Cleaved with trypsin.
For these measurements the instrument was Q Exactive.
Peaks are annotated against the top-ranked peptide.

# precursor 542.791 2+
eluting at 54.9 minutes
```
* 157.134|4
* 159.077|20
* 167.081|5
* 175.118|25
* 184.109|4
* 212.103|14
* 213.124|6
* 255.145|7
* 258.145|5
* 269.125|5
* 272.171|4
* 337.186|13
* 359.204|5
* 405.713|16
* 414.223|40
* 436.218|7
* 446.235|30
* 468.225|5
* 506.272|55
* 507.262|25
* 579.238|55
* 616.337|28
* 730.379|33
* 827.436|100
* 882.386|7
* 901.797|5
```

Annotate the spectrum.
b2 159.077 | y1 175.118 | int PN-CO 184.109 | int PN 212.103 | y2-NH3 255.145 | b3 258.145 | int PNG 269.125 | y2 272.171 | b4-H2O 337.186 | y3 359.204 | y8-NH3++ 405.713 | y8++ 414.223 | y4 446.235 | y6 616.337 | y7 730.379 | y8 827.436

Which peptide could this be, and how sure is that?
  TGVPNGLSSPR 0.99